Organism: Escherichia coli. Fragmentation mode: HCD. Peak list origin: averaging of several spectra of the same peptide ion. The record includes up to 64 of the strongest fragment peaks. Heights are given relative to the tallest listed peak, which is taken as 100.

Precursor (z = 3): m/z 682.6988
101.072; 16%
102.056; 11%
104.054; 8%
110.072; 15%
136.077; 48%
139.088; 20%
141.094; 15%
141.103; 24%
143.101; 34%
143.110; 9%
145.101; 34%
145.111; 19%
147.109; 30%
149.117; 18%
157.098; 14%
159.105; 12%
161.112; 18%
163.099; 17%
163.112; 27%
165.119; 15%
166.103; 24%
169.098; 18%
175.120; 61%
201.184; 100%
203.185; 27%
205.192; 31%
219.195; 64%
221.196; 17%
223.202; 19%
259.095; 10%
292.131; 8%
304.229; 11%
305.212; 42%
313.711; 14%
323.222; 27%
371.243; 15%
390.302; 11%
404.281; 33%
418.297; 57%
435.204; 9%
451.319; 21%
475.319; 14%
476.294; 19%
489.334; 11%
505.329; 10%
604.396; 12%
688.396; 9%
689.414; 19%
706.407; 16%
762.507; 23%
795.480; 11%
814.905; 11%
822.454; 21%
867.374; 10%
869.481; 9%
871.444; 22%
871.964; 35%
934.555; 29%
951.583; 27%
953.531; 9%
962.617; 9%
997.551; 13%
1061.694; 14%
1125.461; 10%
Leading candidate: [+304.2054]-IAK[+304.2054]EEMATEMER - 99%
Modifications: an iTRAQ 8-plex tag on the N-terminus and an iTRAQ 8-plex tag on K3
Theoretical neutral mass: 2045.0747 Da
Cleavages seen: 7 of 11
Protein: Cysteine desulfurase IscS (iscS, P0A6B7)
Residues: 258-269
Annotated peaks:
102.056: imm E
104.054: imm M
175.120: y1
305.212: whole tag
390.302: a1
418.297: b1
435.204: y3
489.334: b2
814.905: y11²⁺
867.374: y7
871.964: b10²⁺
1125.461: y9